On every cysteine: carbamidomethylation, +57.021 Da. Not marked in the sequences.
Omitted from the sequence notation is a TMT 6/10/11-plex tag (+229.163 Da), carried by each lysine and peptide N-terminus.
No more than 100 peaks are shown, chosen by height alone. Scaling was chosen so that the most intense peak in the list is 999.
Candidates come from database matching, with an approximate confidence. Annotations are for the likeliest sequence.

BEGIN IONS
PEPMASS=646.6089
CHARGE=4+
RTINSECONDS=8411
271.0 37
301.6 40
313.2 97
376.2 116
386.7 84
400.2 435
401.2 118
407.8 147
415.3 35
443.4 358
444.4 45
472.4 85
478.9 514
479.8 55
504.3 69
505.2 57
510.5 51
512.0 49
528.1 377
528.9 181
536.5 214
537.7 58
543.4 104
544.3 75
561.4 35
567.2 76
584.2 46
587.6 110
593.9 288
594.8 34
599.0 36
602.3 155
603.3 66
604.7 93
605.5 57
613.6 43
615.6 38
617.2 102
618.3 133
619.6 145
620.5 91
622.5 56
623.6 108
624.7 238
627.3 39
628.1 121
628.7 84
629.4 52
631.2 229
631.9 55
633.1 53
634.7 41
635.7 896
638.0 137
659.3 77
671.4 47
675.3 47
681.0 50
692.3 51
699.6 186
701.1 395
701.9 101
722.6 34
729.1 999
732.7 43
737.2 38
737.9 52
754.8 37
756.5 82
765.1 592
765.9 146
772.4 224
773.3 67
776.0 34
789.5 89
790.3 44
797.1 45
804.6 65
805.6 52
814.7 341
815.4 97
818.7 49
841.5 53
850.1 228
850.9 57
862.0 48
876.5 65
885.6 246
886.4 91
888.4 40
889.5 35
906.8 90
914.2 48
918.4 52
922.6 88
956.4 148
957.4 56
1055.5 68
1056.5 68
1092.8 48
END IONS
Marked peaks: y3+ (400.2); y3+ iso1 (401.2); y5++ (407.8); b7++ (443.4); y6++ (472.4); b8++ (478.9); y7++ (536.5); y8++ (593.9); b4+ (602.3); b4+ iso1 (603.3); b5+ (659.3); b12++ (699.6); y10++ (701.1); y11++ (765.1); b6+ (772.4); b6+ iso1 (773.3); y12++ or y5+ (814.7); y13++ (850.1); b7+ or b15++ (885.6); y14++ (906.8); b8+ (956.4); b8+ iso1 (957.4); b9+ (1055.5)
Candidate peptides:
  DAGEGLLAVQITDQEGKPQR 99%
Modifications: only the fixed ones | Formula: C105[13C]8H189N29[15N]2O37 | Calculated monoisotopic mass: 2582.4070 Da | Error: -0.2 ppm | Bonds covered: 12 of 19 | Observed mass: 2582.406 Da

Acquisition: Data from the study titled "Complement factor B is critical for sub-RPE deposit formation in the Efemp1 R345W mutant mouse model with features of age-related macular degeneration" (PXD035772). Sample source (organism): Mus musculus. Digest: trypsin. For these measurements the instrument was Orbitrap Fusion Lumos and fragmentation was done by CID. MS2 resolution: low (0.5 m/z tolerance).